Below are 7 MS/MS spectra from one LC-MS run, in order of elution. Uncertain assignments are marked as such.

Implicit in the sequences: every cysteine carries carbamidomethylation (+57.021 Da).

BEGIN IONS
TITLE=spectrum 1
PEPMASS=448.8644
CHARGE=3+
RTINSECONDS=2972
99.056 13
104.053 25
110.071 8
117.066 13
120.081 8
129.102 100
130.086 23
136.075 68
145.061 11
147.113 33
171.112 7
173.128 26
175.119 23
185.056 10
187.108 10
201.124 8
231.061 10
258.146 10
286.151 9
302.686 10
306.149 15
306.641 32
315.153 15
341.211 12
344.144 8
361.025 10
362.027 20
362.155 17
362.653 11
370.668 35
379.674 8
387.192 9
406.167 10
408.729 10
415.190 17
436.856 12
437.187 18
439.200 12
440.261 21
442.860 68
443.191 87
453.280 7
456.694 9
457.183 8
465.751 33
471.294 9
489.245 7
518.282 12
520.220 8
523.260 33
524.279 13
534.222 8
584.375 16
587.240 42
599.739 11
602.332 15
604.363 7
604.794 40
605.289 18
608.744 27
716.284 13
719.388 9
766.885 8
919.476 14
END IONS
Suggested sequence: unassigned

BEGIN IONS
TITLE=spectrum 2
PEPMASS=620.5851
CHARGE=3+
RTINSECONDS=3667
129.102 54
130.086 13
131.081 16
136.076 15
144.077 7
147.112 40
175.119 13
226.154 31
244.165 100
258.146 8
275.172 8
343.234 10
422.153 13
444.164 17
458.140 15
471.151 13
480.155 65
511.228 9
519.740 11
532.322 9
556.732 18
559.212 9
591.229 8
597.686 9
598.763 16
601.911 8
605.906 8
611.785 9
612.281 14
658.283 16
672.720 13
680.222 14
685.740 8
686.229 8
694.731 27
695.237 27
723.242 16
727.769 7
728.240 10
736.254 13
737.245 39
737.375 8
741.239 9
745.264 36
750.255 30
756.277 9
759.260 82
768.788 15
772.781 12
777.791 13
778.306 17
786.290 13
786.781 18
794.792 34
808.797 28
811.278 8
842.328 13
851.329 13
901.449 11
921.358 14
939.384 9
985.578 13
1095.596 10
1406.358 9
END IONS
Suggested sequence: GTFTMHMDHYEEVPK plus a calcium ion in place of two protons (+37.947 Da), site not determined
Confidence in the match: 0.90
Fragment ions:
* 244.165 = y2
* 759.260 = b12^2
* 129.102 = y1-18
* 147.112 = y1
* 226.154 = y2-18
* 750.255 = b12-18^2
* 808.797 = b13^2
* 695.237 = b11^2 M+1
* 694.731 = b11^2
* 131.081 = a2
* 136.076 = Y immonium
* 768.788 = y12-18^2
* 921.358 = b8
* 842.328 = y13-18^2
* 130.086 = y1-17
* 851.329 = y13^2
* 343.234 = y3
* 939.384 = y7
* 685.740 = b11-18^2

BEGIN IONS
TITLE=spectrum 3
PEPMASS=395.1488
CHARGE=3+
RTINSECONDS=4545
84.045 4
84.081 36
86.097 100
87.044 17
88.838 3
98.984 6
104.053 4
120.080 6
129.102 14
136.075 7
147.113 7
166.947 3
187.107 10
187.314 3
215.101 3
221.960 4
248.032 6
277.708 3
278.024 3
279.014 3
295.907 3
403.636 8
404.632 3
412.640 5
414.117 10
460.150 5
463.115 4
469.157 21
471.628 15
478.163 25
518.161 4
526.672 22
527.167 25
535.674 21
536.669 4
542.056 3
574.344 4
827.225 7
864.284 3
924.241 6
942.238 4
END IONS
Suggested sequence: IDMSEYMEK plus a calcium ion in place of two protons (+37.947 Da), site not determined
Confidence in the match: 0.80
Also possible: LDMSEYMEK, carrying a calcium ion in place of two protons (+37.947 Da) at an undetermined site, probability 0.10
Fragment ions for the first candidate:
* 86.097 = L/I immonium
* 84.081 = K-17 immonium
* 478.163 = y7^2
* 527.167 = y8-17^2
* 526.672 = y8-18^2
* 469.157 = y7-18^2
* 535.674 = y8^2
* 129.102 = y1-18
* 403.636 = y6-18^2
* 136.075 = Y immonium
* 147.113 = y1
* 412.640 = y6^2
* 84.045 = E-18 immonium
* 104.053 = M immonium

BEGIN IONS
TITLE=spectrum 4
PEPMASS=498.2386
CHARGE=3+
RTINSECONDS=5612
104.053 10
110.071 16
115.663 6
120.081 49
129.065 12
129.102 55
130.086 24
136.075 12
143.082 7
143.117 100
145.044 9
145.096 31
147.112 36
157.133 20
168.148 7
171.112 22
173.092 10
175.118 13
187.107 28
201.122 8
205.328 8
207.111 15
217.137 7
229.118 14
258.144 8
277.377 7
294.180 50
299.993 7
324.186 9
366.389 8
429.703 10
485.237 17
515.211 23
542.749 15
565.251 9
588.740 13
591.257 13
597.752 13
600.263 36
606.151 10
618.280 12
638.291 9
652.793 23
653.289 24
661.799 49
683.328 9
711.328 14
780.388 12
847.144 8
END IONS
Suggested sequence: AVSFGEVLKDDFK plus a calcium ion in place of two protons (+37.947 Da), site not determined
Confidence in the match: 0.90
Fragment ions:
* 143.117 = a2
* 129.102 = y1-18
* 294.180 = y2
* 120.081 = F immonium
* 661.799 = y11^2
* 600.263 = b11^2
* 147.112 = y1
* 187.107 = int VS
* 130.086 = y1-17
* 653.289 = y11-17^2
* 652.793 = y11-18^2
* 171.112 = b2
* 485.237 = b9^2
* 542.749 = b10^2
* 711.328 = y12^2
* 591.257 = b11-18^2
* 618.280 = y10^2
* 258.144 = b3

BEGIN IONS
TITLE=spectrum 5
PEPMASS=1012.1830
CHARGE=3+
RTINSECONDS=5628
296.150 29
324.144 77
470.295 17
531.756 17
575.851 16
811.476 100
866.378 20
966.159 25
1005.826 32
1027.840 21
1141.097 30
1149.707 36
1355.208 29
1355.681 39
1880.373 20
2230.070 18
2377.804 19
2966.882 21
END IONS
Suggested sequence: HWWNEIEKDETEATNPLKPQQVIAR selected as M+2
Confidence in the match: 0.40
Also possible: HWWNEIEKDETEATN[+0.9840]PLKPQQVIAR selected as M+1, probability 0.20
Fragment ions for the first candidate:
* 811.476 = y7
* 324.144 = b2
* 1149.707 = y10
* 1005.826 = prec-17^3
* 1355.208 = y23^2
* 296.150 = a2
* 866.378 = b6
* 470.295 = y8^2

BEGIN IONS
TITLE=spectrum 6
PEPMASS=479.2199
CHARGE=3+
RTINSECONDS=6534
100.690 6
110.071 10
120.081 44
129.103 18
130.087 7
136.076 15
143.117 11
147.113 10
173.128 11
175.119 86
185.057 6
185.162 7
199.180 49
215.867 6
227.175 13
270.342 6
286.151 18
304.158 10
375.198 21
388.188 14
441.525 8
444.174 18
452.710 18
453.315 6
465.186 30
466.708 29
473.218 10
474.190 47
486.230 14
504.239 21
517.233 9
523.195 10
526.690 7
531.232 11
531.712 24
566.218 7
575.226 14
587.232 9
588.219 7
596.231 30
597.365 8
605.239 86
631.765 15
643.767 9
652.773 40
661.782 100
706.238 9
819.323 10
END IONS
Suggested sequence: ILFDLYEEAER + a calcium ion in place of two protons (+37.947 Da) (site open)
Confidence in the match: 0.90
Fragment ions:
* 661.782 = y10^2
* 605.239 = y9^2
* 175.119 = y1
* 199.180 = a2
* 474.190 = y7^2
* 120.081 = F immonium
* 652.773 = y10-18^2
* 465.186 = y7-18^2
* 596.231 = y9-18^2
* 375.198 = y3
* 504.239 = y4
* 286.151 = y2-18
* 136.076 = Y immonium
* 486.230 = y4-18
* 227.175 = b2
* 523.195 = y8-17^2
* 473.218 = prec-18^3
* 304.158 = y2
* 441.525 = y10^3

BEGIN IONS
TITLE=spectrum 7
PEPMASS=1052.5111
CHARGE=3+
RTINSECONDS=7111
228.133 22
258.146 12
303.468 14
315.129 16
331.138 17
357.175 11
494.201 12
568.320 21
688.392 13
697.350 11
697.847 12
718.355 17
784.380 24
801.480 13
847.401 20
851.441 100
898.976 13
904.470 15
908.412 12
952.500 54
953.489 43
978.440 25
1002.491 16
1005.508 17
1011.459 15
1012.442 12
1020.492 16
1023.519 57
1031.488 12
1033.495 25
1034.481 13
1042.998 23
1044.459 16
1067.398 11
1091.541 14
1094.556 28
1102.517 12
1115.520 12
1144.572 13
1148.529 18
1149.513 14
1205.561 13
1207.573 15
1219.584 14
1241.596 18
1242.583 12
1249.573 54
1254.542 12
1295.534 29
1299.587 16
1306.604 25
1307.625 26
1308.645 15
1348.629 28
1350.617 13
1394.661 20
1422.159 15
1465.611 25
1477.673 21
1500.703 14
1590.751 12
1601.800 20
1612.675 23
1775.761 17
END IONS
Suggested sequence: QMPVHILAEAAYSIEEEM[+15.9949]AATPADFFVR selected as M+3
Confidence in the match: 0.60
Fragment ions:
* 851.441 = y7
* 1023.519 = y9
* 952.500 = y8
* 1094.556 = y10
* 1307.625 = b12-17
* 568.320 = y4
* 1394.661 = b13-17
* 1241.596 = y11
* 1005.508 = y9-18
* 1002.491 = b9-17
* 1144.572 = b11-17
* 697.847 = b13-17^2
* 697.350 = b13-18^2

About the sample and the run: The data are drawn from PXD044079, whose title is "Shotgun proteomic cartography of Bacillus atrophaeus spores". The sample was taken from Bacillus atrophaeus ATCC 9372. Sample conditions: strain: ATCC 9372; material: spores; extract: SDS-PAGE single band, trypsin digest. The sample was digested using trypsin. Measurements were performed with Q Exactive HF as the instrument.